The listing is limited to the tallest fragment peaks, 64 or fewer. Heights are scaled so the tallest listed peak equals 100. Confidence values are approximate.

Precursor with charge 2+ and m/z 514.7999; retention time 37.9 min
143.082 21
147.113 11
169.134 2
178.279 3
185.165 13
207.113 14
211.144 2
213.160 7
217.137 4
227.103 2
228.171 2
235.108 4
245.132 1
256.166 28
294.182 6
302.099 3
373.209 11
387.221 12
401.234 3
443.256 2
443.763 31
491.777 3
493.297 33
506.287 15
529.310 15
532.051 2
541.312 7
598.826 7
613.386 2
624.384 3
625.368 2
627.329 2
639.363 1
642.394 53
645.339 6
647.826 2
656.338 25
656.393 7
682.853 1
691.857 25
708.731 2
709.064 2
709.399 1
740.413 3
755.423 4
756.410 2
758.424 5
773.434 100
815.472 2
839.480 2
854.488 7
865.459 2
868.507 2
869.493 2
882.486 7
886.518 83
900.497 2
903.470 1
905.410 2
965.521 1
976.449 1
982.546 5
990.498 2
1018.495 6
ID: (carb)-VLMLRPEK (fairly confident)
Molecular formula: C45H81N13O12S
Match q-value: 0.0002
Source protein: General transcription factor 3C polypeptide 5 (GTF3C5, Q9Y5Q8)
Species: Homo sapiens
Precursor neutral mass: 1027.585 Da
Stretches of unproven order: P6-E7
Peak labels:
143.08  b1
147.11  y1
217.14  internal LM-CO
227.10  internal PE
228.17  a2
245.13  internal LM
256.17  b2
373.21  y3
387.22  y6 2+
401.23  internal MLR
443.76  y7 2+
506.29  p-NH3 2+
529.31  y4
624.38  y5-H2O
625.37  y5-NH3
639.36  b5-NH3
642.39  y5
656.39  b5
755.42  y6-H2O
756.41  y6-NH3
773.43  y6
854.49  a7
865.46  b7-NH3
868.51  y7-H2O
869.49  y7-NH3
882.49  b7
886.52  y7

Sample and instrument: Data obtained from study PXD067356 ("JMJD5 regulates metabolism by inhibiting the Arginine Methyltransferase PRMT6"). The study covers Homo sapiens and Mus musculus. The sample: genotype: JMJD5 wild type. Digested with trypsin. How were the spectra acquired? On Orbitrap Fusion Lumos, using HCD.